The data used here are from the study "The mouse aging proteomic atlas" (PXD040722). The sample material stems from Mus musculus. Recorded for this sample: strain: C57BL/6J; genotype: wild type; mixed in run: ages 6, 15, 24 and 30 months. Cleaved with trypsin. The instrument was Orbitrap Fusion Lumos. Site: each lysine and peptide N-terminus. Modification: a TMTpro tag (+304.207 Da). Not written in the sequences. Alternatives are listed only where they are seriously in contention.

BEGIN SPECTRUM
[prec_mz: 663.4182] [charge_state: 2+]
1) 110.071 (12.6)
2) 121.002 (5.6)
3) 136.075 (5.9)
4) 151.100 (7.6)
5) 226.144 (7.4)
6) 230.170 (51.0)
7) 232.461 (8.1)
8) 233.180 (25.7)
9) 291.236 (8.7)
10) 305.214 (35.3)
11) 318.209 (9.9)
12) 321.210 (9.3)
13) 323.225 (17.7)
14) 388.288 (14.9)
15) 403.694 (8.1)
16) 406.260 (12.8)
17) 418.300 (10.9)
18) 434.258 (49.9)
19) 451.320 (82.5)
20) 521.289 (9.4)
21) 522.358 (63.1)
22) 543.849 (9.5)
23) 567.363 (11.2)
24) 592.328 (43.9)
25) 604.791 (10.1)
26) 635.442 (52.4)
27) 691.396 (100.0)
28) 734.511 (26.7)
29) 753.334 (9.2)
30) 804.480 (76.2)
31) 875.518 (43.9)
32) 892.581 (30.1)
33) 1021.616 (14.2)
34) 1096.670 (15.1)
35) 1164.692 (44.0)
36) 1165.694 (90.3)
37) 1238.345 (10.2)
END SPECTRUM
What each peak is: 305.214 (intact tag), 406.260 (a1), 434.258 (b1), 451.320 (y1), 521.289 (b2), 522.358 (y2), 592.328 (b3), 635.442 (y3), 691.396 (b4), 734.511 (y4), 804.480 (b5), 875.518 (b6), 892.581 (y6)
Candidates, best first:
* ESAVIAK: 99%
Elemental formula: C47[13C]14H106N10[15N]4O17 | Precursor mass error: +0.5 ppm | Explained intensity: 60% | Backbone bonds with an ion: 6 of 6 | Protein match: Myosin-binding protein C, slow-type (Mybpc1, A0A571BEN1) | Residues: 991-997 | Species: Mus musculus | Precursor neutral mass: 1324.822 Da